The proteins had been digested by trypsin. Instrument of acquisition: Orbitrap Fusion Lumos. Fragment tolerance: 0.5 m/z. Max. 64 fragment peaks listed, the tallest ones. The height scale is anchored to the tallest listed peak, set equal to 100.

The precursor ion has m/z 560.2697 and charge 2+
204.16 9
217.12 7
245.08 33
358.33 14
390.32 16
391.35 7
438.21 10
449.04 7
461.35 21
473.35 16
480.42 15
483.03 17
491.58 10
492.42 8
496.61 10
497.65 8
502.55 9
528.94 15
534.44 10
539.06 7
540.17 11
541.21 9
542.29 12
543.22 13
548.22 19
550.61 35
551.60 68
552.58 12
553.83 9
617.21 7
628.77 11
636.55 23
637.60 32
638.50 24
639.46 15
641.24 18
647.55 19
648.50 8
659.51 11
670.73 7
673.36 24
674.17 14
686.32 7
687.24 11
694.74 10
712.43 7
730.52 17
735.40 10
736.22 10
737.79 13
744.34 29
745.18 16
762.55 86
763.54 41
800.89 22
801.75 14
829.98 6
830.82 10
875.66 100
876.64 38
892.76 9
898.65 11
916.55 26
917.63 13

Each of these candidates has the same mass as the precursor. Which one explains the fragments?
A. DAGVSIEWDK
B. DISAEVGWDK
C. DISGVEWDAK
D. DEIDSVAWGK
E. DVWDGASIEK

D

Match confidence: firm
Assignments: {"y2": 204.16, "a2": 217.12, "b2": 245.08, "b3": 358.33, "y3": 390.32, "y4": 461.35, "b4": 473.35, "b5-H2O": 542.29, "precursor-H2O++": 551.60, "y6": 647.55, "y6 isotope": 648.50, "b6": 659.51, "b7-H2O": 712.43, "b7": 730.52, "y7": 762.55, "y7 isotope": 763.54, "y8": 875.66, "y8 isotope": 876.64, "b8": 916.55, "b8 isotope": 917.63}